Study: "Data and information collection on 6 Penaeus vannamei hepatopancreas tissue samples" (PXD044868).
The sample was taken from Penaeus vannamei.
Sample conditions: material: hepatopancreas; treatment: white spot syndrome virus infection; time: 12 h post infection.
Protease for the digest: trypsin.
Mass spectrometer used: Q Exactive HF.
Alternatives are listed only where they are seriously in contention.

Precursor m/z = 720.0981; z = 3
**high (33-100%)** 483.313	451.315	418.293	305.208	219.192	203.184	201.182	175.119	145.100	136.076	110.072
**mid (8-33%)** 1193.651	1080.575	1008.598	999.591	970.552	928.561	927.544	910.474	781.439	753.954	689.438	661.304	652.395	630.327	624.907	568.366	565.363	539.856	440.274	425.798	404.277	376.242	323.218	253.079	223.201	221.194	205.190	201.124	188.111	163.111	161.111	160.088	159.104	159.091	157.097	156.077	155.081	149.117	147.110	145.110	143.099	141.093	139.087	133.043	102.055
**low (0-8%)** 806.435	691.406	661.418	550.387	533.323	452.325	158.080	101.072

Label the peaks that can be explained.
y1 at 451.32, y2 at 565.36, y3 at 652.40, y4 at 781.44, y5 at 910.47, y7 at 1080.58, y8 at 1193.65, b1 at 418.29, b2^2 at 425.80, b3^2 at 483.31, b4^2 at 539.86, b5^2 at 568.37, b6^2 at 624.91, b7^2 at 689.44, b8^2 at 753.95, K[iTRAQ8plex]DL internal at 661.42, immonium E at 102.06

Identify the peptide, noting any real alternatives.
[iTRAQ8plex]-LK[iTRAQ8plex]DLGLEESNK[iTRAQ8plex], probability 0.99

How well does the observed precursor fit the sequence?
Calculated m/z 720.0997 implies an error of -2.2 ppm.